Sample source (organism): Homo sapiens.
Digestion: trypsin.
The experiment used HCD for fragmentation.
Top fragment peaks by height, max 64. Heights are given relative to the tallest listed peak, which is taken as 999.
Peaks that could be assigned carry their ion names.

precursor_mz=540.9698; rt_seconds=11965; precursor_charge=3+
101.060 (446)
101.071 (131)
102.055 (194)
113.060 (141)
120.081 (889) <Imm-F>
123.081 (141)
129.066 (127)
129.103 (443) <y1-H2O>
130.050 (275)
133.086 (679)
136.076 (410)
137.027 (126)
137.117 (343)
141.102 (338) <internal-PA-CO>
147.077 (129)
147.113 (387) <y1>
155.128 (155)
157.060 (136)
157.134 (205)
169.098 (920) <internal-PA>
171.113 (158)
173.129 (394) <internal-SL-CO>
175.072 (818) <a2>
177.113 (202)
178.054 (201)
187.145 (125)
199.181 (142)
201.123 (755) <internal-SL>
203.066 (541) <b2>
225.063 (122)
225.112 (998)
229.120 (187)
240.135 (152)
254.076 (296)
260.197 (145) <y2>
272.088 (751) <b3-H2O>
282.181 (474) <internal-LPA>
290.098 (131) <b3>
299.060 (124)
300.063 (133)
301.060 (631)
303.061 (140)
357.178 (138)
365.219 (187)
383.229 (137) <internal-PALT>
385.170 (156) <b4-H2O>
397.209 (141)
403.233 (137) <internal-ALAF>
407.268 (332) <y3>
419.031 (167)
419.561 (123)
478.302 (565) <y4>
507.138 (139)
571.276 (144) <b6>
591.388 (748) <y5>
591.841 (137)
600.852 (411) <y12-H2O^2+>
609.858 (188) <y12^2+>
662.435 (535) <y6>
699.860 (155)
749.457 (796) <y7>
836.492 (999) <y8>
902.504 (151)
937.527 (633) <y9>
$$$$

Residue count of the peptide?
It has 16 residues.

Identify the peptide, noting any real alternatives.
DSSLPALTSSALAFLK (0.99)

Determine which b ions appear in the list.
b2, b3 and b6.

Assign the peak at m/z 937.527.
m/z 937.527 is due to y9, that is, the last 9 residues (TSSALAFLK), charge 1+.